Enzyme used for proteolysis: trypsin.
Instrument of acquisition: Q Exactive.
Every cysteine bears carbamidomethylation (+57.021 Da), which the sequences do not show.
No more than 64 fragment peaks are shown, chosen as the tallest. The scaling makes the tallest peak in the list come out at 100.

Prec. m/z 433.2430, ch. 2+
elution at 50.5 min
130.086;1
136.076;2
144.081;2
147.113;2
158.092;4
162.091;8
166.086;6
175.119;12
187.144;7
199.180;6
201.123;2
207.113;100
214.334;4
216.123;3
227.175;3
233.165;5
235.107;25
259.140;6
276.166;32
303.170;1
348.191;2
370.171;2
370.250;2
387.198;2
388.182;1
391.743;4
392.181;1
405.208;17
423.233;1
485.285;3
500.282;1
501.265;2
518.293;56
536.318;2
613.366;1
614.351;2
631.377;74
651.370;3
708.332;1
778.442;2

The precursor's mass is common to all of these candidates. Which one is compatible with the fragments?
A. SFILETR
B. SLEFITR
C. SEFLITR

Best fit: A
Matching the b and y ions to the spectrum gives 8 for A, 5 for B and 3 for C.

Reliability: 0.99
Peak assignments: 158.092 -> y1-17; 175.119 -> y1; 199.180 -> int IL-28; 207.113 -> a2; 227.175 -> int IL; 235.107 -> b2; 259.140 -> y2-17; 276.166 -> y2; 348.191 -> b3; 387.198 -> y3-18; 388.182 -> y3-17; 405.208 -> y3; 500.282 -> y4-18; 501.265 -> y4-17; 518.293 -> y4; 613.366 -> y5-18; 614.351 -> y5-17; 631.377 -> y5; 778.442 -> y6